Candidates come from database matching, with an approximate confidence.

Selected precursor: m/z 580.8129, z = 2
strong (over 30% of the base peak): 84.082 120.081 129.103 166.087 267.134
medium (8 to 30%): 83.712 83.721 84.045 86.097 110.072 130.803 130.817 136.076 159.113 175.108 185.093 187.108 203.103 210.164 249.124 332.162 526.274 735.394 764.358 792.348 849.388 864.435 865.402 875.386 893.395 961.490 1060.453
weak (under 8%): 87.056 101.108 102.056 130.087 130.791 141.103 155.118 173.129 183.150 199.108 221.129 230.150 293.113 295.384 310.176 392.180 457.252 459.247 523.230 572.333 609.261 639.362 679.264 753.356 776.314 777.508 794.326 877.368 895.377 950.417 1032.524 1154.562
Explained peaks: [(166.09, "y1 +F"), (459.25, "y3 +HR"), (572.33, "y4 +L"), (735.39, "y5 +Y"), (864.44, "y6 +E"), (961.49, "y7 +P"), (1032.52, "y8 +A"), (101.11, "a1"), (84.05, "Imm-E-H2O"), (84.08, "Imm-K-NH3"), (86.10, "Imm-L/I"), (102.06, "Imm-E"), (110.07, "Imm-H"), (120.08, "Imm-F"), (136.08, "Imm-Y")]
Best candidate: KAPEYLHRF (0.99)
Modifications: none
Formula: C55H81N15O13
Monoisotopic mass: 1159.6138 Da
Precursor error: -2.2 ppm
Explained intensity: 37%
From protein: Ras GTPase-activating protein-binding protein 2 (G3BP2, Q9UN86)
Protein positions: 25-33
Order not shown by the fragments: H7-R8

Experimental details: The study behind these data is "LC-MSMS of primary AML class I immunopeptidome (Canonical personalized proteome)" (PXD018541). Taxon: Homo sapiens. Conditions of this sample: material: leukemic blasts; clinical group: acute myeloid leukemia; extract: MHC class I peptides. These peptides were analyzed without prior protease digestion. MS used: Q Exactive HF.